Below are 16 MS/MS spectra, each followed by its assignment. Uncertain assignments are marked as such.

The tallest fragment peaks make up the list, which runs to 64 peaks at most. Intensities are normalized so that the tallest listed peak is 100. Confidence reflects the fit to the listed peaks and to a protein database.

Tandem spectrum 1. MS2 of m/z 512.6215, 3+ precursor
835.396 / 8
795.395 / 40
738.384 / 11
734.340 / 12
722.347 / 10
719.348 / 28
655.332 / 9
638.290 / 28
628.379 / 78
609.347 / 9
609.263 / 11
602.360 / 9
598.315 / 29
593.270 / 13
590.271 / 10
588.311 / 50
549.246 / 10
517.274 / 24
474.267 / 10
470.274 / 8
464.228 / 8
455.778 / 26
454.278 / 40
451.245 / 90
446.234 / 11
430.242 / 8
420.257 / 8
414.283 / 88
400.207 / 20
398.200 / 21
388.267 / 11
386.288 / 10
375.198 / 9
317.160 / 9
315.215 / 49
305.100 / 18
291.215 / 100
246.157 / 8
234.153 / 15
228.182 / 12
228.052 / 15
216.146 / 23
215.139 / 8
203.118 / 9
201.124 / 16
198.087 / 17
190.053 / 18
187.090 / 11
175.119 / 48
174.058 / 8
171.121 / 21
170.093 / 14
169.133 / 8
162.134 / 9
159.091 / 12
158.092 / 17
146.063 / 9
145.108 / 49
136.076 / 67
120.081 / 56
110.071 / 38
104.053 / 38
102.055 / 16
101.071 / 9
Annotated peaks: 291.215 y1 | 451.245 y2 | 598.315 y3 | 655.332 y4 | 795.395 y6 | 398.200 y6++ | 216.146 b1 | 315.215 b2 | 414.283 b3 | 628.379 b5 | 446.234 y7-NH3++ | 386.288 a3 | 198.087 int. GT(-h2o)G | 120.081 immonium F | 145.108 cleaved tag
Rank 1: (itraq4)-AVVVDLGT(-h2o)GFC(cam)K(itraq4) - 0.90
Error: +0.4 ppm
Explained intensity: 44%
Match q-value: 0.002
Order not shown by the fragments: V4-D5, G7-T8

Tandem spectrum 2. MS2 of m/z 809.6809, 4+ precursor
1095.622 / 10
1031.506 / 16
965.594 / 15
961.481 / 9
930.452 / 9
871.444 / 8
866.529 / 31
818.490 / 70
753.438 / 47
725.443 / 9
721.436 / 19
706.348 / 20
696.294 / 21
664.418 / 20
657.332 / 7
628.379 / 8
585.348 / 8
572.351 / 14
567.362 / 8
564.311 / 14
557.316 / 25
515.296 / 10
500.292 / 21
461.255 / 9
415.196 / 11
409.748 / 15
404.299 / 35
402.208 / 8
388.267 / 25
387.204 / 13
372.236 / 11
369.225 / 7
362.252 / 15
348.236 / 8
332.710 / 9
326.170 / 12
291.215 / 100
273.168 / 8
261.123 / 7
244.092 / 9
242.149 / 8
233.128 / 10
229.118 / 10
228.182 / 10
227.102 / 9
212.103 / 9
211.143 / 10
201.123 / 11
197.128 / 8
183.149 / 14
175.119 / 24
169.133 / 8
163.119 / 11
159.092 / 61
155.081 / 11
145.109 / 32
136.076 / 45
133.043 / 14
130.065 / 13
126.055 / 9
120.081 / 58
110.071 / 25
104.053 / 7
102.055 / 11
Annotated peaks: 291.215 y1 | 404.299 y2 | 567.362 y3 | 664.418 y4 | 332.710 y4++ | 721.436 y5 | 818.490 y6 | 409.748 y6++ | 273.168 b1 | 372.236 b2 | 500.292 b3 | 557.316 b4 | 753.438 b6 | 866.529 b7 | 965.594 b8 | 725.443 a6 | 155.081 int. GP | 169.133 int. PV-CO | 183.149 int. LP-CO | 197.128 int. PV | 201.123 int. VE-CO | 211.143 int. LP | 229.118 int. VE | 233.128 int. PY-CO | 242.149 int. ALG | 261.123 int. PY | 415.196 int. PGPY | 102.055 immonium E | 120.081 immonium F | 133.043 immonium C(cam) | 136.076 immonium Y | 145.109 cleaved tag
Rank 1: (itraq4)-QVQGPVLVEDTC(cam)LC(cam)FNALGGLPGPYIK(itraq4) via the M+2 peak - 0.95
Explained intensity: 62%
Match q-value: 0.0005
Order not shown by the fragments: P5-V6, E9-L21

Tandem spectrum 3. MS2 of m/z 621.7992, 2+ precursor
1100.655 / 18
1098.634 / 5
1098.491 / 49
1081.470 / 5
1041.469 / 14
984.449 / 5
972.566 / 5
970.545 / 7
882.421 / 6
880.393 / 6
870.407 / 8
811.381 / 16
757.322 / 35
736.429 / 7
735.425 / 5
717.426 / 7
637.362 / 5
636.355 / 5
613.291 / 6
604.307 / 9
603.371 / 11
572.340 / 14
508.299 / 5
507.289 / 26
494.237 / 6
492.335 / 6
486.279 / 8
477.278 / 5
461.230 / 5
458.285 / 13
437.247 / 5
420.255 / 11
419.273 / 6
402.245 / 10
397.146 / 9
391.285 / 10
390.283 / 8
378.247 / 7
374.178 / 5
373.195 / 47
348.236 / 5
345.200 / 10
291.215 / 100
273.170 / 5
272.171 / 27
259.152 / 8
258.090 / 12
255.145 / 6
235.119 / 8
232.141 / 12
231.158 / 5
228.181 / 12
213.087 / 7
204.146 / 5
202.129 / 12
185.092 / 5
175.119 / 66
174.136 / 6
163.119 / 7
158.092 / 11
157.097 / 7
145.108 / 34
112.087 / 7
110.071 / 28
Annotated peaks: 175.119 y1 | 757.322 y9 | 870.407 y10 | 984.449 y11 | 1041.469 y12 | 202.129 b1 | 259.152 b2 | 373.195 b3 | 486.279 b4 | 811.381 b9 | 882.421 b10 | 158.092 y1-NH3 | 174.136 a1 | 231.158 a2 | 345.200 a3 | 458.285 a4 | 613.291 prec-NH3++ | 112.087 immonium R-NH3 | 145.108 cleaved tag
Rank 1: (itraq4)-GGNIGD(-h2o)GGGAADR - 0.80 / something unlisted - 0.20

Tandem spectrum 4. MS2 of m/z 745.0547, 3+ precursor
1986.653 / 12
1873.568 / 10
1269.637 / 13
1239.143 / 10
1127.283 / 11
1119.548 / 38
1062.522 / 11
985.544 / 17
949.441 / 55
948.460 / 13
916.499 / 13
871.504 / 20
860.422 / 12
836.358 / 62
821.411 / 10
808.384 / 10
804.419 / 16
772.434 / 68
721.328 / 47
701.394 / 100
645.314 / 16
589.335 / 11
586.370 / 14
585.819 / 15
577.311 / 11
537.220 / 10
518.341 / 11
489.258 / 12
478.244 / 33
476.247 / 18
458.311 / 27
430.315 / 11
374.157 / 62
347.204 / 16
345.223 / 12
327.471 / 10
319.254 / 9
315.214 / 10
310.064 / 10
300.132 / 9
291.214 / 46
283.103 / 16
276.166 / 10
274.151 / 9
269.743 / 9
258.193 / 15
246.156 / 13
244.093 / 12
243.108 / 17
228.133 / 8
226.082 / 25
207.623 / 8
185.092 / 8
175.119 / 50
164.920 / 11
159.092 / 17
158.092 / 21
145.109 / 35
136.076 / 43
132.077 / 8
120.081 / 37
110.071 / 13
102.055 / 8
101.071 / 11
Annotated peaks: 175.119 y1 | 276.166 y2 | 347.204 y3 | 478.244 y4 | 721.328 y6 | 836.358 y7 | 949.441 y8 | 1062.522 y9 | 1119.548 y10 | 258.193 b1 | 345.223 b2 | 458.311 b3 | 586.370 b4 | 701.394 b5 | 772.434 b6 | 871.504 b7 | 985.544 b8 | 158.092 y1-NH3 | 430.315 a3 | 243.108 int. NQ | 244.093 int. QD | 300.132 int. NQG | 101.071 immonium Q | 145.109 cleaved tag
Rank 1: (itraq4)-LSLQDAVNQGLIDQDMATR via the M+1 peak - 0.99
Explained intensity: 54%
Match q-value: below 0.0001
Order not shown by the fragments: Q14-D15

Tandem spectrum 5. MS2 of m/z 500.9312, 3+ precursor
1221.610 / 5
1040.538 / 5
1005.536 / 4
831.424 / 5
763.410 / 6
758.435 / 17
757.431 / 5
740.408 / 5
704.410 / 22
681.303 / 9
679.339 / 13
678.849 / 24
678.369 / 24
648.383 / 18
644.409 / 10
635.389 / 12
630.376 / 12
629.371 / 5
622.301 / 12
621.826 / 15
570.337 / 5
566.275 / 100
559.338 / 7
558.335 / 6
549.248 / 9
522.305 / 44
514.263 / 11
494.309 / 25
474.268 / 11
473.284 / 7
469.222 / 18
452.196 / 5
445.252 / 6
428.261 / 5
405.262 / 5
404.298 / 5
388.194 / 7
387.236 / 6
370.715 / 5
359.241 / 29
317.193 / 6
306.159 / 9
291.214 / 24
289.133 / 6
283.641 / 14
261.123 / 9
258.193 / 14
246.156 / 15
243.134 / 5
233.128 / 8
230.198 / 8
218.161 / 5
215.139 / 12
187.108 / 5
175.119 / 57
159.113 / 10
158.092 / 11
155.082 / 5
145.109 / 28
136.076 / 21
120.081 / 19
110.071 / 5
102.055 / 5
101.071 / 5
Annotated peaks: 175.119 y1 | 246.156 y2 | 359.241 y3 | 648.383 y6 | 514.263 y9++ | 622.301 y11++ | 258.193 b1 | 474.268 b3 | 158.092 y1-NH3 | 230.198 a1 | 102.055 immonium E | 120.081 immonium F | 145.109 cleaved tag
Rank 1: (itraq4)-ISEIEDAAFLAR, carrying a sodium ion in place of a proton (+21.982 Da) at an undetermined site - 0.90

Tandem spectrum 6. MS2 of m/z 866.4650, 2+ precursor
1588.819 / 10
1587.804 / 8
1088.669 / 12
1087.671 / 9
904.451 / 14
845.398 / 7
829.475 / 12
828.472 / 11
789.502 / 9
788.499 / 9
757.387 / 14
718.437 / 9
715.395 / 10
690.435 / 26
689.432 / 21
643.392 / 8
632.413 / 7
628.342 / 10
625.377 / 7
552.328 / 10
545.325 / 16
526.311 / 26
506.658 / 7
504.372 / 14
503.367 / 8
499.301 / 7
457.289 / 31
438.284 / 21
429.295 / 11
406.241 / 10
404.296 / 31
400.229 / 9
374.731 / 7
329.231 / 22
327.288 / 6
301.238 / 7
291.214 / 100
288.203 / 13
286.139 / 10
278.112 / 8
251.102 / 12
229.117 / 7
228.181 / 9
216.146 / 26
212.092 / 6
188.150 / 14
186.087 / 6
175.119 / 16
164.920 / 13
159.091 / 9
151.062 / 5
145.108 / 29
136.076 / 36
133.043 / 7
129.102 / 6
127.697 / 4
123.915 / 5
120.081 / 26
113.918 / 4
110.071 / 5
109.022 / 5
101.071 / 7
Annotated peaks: 291.214 y1 | 438.284 y2 | 552.328 y3 | 715.395 y4 | 828.472 y5 | 400.229 b3 | 499.301 b4 | 628.342 b5 | 757.387 b6 | 904.451 b7 | 120.081 immonium F | 136.076 immonium Y | 145.108 cleaved tag
Rank 1: (itraq4)-PASVEEFLYNFK(itraq4) - 0.99
Error: +1.8 ppm
Explained intensity: 35%
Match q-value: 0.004
Order not shown by the fragments: P1-S3

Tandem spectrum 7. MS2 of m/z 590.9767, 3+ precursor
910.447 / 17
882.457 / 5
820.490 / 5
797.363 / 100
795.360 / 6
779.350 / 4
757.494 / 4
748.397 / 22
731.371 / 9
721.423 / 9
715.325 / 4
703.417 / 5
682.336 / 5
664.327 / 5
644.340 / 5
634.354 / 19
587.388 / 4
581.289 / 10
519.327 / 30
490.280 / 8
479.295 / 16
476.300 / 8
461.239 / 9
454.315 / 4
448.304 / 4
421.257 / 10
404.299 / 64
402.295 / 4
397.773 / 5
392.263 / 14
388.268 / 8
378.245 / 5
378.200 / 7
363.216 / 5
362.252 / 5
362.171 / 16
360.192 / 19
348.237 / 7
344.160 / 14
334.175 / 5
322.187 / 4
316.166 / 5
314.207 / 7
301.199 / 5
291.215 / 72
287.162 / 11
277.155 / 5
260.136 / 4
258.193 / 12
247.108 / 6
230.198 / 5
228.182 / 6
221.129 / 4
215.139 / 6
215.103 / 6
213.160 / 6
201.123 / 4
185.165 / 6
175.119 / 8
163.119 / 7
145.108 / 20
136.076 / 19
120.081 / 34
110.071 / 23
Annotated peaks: 291.215 y1 | 404.299 y2 | 519.327 y3 | 634.354 y4 | 748.397 y5 | 258.193 b1 | 421.257 b2 | 581.289 b3 | 682.336 b4 | 797.363 b5 | 910.447 b6 | 731.371 y5-NH3 | 664.327 b4-H2O | 779.350 b5-H2O | 230.198 a1 | 882.457 a6 | 136.076 immonium Y | 145.108 cleaved tag
Rank 1: (itraq4)-IYC(cam)TDLLNN(deam)DLK(itraq4) - 0.98
Error: -1.7 ppm
Explained intensity: 54%
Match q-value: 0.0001
Order not shown by the fragments: none

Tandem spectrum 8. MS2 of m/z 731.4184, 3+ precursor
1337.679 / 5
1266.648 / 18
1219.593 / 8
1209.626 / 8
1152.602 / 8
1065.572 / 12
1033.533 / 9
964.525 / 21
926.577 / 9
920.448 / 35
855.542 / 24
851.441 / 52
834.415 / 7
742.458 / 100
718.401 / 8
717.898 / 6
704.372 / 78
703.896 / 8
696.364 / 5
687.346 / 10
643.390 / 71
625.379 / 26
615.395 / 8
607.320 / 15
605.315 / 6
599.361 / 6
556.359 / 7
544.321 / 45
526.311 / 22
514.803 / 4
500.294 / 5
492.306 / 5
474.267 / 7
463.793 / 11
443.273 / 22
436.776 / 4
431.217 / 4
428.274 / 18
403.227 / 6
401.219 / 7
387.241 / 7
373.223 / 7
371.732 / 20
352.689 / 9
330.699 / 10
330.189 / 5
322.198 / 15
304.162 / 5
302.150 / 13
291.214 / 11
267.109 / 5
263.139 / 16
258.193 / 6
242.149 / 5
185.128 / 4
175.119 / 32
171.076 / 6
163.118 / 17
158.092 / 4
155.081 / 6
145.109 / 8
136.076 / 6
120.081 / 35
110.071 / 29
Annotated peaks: 175.119 y1 | 304.162 y2 | 403.227 y3 | 607.320 y5 | 704.372 y6 | 352.689 y6++ | 851.441 y7 | 964.525 y8 | 1065.572 y9 | 1152.602 y10 | 1209.626 y11 | 605.315 y11++ | 1266.648 y12 | 1337.679 y13 | 258.193 b1 | 443.273 b3 | 544.321 b4 | 643.390 b5 | 742.458 b6 | 855.542 b7 | 926.577 b8 | 158.092 y1-NH3 | 687.346 y6-NH3 | 834.415 y7-NH3 | 526.311 b4-H2O | 625.379 b5-H2O | 615.395 a5 | 155.081 int. PG | 185.128 int. LA | 242.149 int. LAG | 302.150 int. FPG | 401.219 int. PGFV | 120.081 immonium F | 145.109 cleaved tag
Rank 1: (itraq4)-LANTVVLAGGSTLFPGFVER - 0.90
Error: +9.6 ppm
Explained intensity: 70%
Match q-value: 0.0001
Order not shown by the fragments: A2-N3, G16-F17

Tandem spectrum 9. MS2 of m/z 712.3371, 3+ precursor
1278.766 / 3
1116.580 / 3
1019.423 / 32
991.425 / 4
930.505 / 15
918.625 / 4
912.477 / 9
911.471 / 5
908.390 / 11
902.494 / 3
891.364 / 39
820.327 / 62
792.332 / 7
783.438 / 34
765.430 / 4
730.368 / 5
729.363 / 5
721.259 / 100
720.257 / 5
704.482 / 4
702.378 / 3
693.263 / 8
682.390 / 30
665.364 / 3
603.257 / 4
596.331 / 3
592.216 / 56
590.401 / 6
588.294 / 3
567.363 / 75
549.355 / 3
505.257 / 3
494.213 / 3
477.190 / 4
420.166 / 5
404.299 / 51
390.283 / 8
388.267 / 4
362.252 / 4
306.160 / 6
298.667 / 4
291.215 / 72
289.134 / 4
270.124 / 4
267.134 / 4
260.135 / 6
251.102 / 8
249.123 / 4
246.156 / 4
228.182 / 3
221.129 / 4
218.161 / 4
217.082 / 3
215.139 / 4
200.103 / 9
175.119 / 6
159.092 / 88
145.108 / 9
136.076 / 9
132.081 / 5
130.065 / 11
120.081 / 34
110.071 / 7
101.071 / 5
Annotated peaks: 291.215 y1 | 404.299 y2 | 567.363 y3 | 682.390 y4 | 783.438 y5 | 930.505 y6 | 1116.580 y7 | 260.135 b1 | 420.166 b2 | 477.190 b3 | 592.216 b4 | 721.259 b5 | 820.327 b6 | 891.364 b7 | 1019.423 b8 | 549.355 y3-H2O | 665.364 y4-NH3 | 765.430 y5-H2O | 693.263 a5 | 792.332 a6 | 991.425 a8 | 200.103 int. AQ | 217.082 int. TN(deam) | 221.129 int. FT-CO | 249.123 int. FT | 101.071 immonium Q | 120.081 immonium F | 136.076 immonium Y | 159.092 immonium W | 145.108 cleaved tag
Rank 1: (itraq4)-DC(cam)GDEVAQWFTN(deam)YLK(itraq4) - 0.99
Error: -1.2 ppm
Explained intensity: 82%
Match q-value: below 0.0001
Order not shown by the fragments: none

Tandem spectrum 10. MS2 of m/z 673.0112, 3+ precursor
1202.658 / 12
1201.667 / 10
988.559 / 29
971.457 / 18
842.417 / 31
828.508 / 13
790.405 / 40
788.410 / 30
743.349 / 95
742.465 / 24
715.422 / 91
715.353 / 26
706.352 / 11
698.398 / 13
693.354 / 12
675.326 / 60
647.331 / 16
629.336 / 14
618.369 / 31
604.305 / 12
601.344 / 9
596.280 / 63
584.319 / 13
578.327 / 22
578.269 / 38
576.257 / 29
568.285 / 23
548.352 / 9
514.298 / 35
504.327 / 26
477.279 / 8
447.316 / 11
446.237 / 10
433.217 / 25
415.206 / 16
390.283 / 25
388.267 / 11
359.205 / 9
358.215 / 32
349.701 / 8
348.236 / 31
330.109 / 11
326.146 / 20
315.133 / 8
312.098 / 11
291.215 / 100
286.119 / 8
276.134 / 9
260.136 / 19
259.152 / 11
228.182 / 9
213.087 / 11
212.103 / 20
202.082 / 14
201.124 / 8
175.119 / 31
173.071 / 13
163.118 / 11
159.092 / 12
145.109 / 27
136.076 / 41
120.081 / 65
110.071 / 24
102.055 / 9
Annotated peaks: 291.215 y1 | 348.236 y2 | 477.279 y3 | 578.327 y4 | 693.354 y5 | 790.405 y6 | 260.136 b1 | 359.205 b2 | 576.257 b4 | 675.326 b5 | 788.410 b6 | 647.331 a5 | 102.055 immonium E | 120.081 immonium F | 136.076 immonium Y | 145.109 cleaved tag
Rank 1: (itraq4)-DVC(cam)GVLFQYPDTEGK(itraq4) via the M+1 peak - 0.90
Explained intensity: 34%
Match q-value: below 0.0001
Order not shown by the fragments: C3-G4, F7-Y9

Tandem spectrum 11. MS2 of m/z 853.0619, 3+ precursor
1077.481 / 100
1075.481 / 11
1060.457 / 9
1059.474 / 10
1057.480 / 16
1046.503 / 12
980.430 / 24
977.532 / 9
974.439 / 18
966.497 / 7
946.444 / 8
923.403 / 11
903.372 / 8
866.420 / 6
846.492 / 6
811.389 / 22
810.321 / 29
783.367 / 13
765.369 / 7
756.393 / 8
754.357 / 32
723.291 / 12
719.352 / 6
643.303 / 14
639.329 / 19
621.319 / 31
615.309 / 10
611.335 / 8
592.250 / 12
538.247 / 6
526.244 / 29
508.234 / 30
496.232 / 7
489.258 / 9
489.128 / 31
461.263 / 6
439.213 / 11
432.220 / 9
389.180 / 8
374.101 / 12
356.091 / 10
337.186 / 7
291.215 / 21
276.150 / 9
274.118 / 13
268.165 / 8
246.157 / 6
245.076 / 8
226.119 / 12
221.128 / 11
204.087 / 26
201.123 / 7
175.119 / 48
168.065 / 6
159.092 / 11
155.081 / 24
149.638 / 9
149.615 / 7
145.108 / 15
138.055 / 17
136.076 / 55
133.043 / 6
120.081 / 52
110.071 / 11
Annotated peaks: 175.119 y1 | 432.220 y4 | 592.250 y5 | 723.291 y6 | 810.321 y7 | 923.403 y8 | 980.430 y9 | 1077.481 y10 | 1059.474 y20++ | 276.150 b1 | 439.213 b2 | 526.244 b3 | 639.329 b4 | 754.357 b5 | 974.439 b7 | 1075.481 b8 | 1060.457 y10-NH3 | 508.234 b3-H2O | 621.319 b4-H2O | 1057.480 b8-H2O | 611.335 a4 | 946.444 a7 | 155.081 int. PG | 201.123 int. SI | 268.165 int. LPG | 120.081 immonium F | 133.043 immonium C(cam) | 136.076 immonium Y | 145.108 cleaved tag
Rank 1: (itraq4)-MYSIN(deam)GYTFGSLPGLSMC(cam)AADR via the M+1 peak - 0.90
Explained intensity: 63%
Order not shown by the fragments: G6-Y7, F9-L12, A19-D21

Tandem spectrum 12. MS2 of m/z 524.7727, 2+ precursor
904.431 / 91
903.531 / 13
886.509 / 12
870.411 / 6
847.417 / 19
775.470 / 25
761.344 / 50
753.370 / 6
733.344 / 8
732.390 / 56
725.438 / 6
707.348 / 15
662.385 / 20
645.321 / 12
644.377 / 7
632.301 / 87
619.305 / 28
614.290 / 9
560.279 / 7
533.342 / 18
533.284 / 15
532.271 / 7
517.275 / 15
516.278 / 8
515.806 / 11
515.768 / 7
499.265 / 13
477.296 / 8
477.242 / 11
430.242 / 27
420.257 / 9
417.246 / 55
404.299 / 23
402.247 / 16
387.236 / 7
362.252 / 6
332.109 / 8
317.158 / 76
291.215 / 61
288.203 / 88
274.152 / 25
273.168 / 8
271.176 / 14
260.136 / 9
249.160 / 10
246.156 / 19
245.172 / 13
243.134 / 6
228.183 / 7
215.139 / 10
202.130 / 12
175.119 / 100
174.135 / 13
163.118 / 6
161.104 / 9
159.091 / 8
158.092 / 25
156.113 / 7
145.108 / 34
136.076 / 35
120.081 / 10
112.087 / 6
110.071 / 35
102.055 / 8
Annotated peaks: 175.119 y1 | 288.203 y2 | 417.246 y3 | 532.271 y4 | 619.305 y5 | 732.390 y6 | 847.417 y7 | 202.130 b1 | 317.158 b2 | 430.242 b3 | 517.275 b4 | 632.301 b5 | 761.344 b6 | 158.092 y1-NH3 | 271.176 y2-NH3 | 499.265 b4-H2O | 614.290 b5-H2O | 174.135 a1 | 402.247 a3 | 733.344 a6 | 515.768 prec-H2O++ | 215.139 int. EL-CO | 243.134 int. EL | 332.109 int. SDE | 102.055 immonium E | 112.087 immonium R-NH3 | 145.108 cleaved tag
Rank 1: (itraq4)-GDLSDELR - 0.99
Error: -0.9 ppm
Explained intensity: 57%
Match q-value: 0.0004
Order not shown by the fragments: none

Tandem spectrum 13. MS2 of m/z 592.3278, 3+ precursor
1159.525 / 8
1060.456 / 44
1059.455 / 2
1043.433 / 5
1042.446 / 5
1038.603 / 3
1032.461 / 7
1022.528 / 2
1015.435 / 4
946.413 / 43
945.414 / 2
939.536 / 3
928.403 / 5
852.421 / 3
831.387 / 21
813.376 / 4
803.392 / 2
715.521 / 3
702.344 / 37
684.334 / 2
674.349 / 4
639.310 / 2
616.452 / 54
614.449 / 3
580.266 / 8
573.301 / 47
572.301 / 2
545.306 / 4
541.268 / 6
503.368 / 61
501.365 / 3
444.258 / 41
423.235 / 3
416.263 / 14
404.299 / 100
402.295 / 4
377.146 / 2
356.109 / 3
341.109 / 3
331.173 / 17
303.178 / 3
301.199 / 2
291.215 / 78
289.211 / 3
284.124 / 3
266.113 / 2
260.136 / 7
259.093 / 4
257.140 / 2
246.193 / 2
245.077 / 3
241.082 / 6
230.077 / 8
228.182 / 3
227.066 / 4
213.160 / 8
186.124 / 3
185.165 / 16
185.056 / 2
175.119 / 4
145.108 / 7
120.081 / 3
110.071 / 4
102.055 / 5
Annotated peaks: 291.215 y1 | 404.299 y2 | 503.368 y3 | 616.452 y4 | 715.521 y5 | 260.136 b1 | 331.173 b2 | 444.258 b3 | 573.301 b4 | 702.344 b5 | 831.387 b6 | 946.413 b7 | 1060.456 b8 | 1159.525 b9 | 684.334 b5-H2O | 813.376 b6-H2O | 928.403 b7-H2O | 1042.446 b8-H2O | 1043.433 b8-NH3 | 303.178 a2 | 416.263 a3 | 545.306 a4 | 674.349 a5 | 803.392 a6 | 1032.461 a8 | 185.165 int. VL-CO | 213.160 int. VL | 227.066 int. ED-H2O | 230.077 int. DN | 241.082 int. EE-H2O | 245.077 int. ED | 259.093 int. EE | 102.055 immonium E | 145.108 cleaved tag
Rank 1: (itraq4)-DALEEEDNVLVLK(itraq4) - 0.99
Error: +0.7 ppm
Explained intensity: 88%
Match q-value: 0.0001
Order not shown by the fragments: none

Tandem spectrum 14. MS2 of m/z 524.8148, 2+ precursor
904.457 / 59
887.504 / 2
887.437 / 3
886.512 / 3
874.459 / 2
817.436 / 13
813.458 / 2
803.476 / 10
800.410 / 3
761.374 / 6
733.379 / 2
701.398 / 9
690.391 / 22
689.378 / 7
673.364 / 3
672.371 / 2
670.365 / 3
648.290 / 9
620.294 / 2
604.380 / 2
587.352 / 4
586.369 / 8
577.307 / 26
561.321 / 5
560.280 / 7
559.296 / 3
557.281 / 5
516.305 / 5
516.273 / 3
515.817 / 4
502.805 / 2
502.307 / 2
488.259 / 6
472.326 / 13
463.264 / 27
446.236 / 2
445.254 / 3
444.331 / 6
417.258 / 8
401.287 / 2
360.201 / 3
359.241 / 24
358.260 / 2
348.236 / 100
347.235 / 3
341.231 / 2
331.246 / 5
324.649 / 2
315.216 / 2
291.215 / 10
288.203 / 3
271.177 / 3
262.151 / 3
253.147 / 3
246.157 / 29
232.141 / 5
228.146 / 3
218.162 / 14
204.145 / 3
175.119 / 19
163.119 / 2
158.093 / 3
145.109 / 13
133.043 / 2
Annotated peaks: 291.215 y1 | 348.236 y2 | 463.264 y3 | 577.307 y4 | 690.391 y5 | 803.476 y6 | 246.157 b1 | 359.241 b2 | 472.326 b3 | 586.369 b4 | 701.398 b5 | 445.254 y3-H2O | 446.236 y3-NH3 | 559.296 y4-H2O | 560.280 y4-NH3 | 673.364 y5-NH3 | 341.231 b2-H2O | 218.162 a1 | 331.246 a2 | 444.331 a3 | 516.305 prec-NH3++ | 145.109 cleaved tag
Rank 1: (itraq4)-TILNN(deam)GK(itraq4) - 0.99
Error: -1.7 ppm
Explained intensity: 61%
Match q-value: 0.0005
Order not shown by the fragments: none

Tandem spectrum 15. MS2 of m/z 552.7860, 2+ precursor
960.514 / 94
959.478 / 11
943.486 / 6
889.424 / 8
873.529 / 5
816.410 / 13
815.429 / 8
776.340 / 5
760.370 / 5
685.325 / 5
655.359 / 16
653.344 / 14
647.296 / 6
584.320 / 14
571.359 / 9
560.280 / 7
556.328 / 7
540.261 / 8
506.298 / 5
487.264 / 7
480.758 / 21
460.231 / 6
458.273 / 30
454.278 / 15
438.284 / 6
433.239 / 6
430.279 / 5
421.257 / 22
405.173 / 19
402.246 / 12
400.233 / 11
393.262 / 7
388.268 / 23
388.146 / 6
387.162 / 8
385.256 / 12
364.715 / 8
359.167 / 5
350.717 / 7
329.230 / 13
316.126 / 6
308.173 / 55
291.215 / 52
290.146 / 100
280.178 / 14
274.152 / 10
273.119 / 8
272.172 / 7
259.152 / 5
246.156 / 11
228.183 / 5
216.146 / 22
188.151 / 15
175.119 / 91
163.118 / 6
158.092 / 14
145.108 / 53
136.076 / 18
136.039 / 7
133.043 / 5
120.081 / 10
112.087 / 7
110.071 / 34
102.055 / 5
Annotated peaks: 175.119 y1 | 290.146 y2 | 405.173 y3 | 647.296 y5 | 776.340 y6 | 889.424 y7 | 216.146 b1 | 329.230 b2 | 458.273 b3 | 571.359 b4 | 815.429 b6 | 158.092 y1-NH3 | 273.119 y2-NH3 | 387.162 y3-H2O | 388.146 y3-NH3 | 188.151 a1 | 430.279 a3 | 102.055 immonium E | 112.087 immonium R-NH3 | 145.108 cleaved tag
Rank 1: (itraq4)-ALELEN(deam)DR - 0.99
Error: -0.5 ppm
Explained intensity: 41%
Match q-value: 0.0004
Order not shown by the fragments: none

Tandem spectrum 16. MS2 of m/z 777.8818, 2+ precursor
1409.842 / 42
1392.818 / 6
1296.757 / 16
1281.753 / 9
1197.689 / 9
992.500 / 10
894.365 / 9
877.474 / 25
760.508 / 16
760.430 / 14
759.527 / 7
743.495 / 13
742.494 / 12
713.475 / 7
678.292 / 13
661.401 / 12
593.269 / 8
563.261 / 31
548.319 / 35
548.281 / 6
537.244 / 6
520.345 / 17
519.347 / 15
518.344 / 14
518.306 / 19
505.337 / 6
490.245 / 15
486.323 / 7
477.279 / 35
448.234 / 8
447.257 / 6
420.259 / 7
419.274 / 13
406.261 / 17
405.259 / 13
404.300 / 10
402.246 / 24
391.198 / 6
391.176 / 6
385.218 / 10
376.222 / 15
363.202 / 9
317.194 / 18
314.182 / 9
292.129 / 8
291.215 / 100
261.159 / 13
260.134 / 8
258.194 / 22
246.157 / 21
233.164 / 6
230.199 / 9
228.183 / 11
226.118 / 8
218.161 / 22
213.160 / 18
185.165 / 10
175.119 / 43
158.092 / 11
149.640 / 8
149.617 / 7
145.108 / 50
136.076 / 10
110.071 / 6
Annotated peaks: 291.215 y1 | 420.259 y2 | 477.279 y3 | 548.319 y4 | 661.401 y5 | 877.474 y7 | 992.500 y8 | 246.157 b1 | 317.194 b2 | 448.234 b3 | 563.261 b4 | 678.292 b5 | 894.365 b7 | 402.246 y2-H2O | 218.161 a1 | 145.108 cleaved tag
Rank 1: (itraq4)-TAMDN(deam)SEIAGEK(itraq4) - 0.99
Error: +0.2 ppm
Explained intensity: 42%
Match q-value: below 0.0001
Order not shown by the fragments: S6-E7

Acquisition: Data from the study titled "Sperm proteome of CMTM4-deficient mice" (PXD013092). Sample source (organism): Mus musculus. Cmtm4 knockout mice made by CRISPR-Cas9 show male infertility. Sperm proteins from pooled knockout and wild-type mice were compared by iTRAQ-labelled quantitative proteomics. Conditions of this sample: material: sperm; itraq mix: Cmtm4 knockout and wild type. Cleavage enzyme: trypsin. Mass spectrometer used: Q Exactive.